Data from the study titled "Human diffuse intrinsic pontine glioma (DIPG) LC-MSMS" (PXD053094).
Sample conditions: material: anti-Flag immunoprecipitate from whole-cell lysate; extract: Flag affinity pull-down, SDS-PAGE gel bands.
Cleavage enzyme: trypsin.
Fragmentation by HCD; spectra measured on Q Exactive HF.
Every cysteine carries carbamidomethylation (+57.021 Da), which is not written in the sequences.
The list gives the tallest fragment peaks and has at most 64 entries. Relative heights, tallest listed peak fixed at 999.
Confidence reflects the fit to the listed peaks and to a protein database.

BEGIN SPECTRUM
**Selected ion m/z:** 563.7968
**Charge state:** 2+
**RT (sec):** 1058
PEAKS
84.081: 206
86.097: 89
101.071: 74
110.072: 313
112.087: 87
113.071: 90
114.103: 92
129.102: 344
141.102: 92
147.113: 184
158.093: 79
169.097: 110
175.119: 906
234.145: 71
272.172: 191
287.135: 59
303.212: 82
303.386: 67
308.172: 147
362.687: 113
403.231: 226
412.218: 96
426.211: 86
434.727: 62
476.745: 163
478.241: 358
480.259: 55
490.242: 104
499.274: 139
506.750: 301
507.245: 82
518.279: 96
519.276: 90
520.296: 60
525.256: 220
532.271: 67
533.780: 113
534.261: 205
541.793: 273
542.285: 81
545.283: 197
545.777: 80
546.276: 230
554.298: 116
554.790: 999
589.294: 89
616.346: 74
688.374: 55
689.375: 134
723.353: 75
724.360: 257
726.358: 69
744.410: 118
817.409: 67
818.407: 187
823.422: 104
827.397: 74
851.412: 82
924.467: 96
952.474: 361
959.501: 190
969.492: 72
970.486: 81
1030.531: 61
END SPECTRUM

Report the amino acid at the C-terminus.
R, that is, arginine.

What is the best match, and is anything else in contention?
EK[+42.0470]THGEVER (0.90)

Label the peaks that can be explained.
parent-18(2+) at 554.790, y1 at 175.119, b8 at 952.474, H immonium at 110.072, b6 at 724.360, y3 at 403.231, b8(2+) at 476.745, y8(2+) at 499.274, b6(2+) at 362.687, b7 at 823.422, b7(2+) at 412.218, y5 at 589.294, R-17 immonium at 112.087, y1-17 at 158.093, y7 at 827.397, y6 at 726.358, y4 at 532.271, b4-18 at 520.296, y2-17 at 287.135

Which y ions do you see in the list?
y1, y3, y4, y5, y6, y7 and y8.

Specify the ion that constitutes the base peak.
It is parent-18(2+) at m/z 554.790: the whole peptide after loss of water.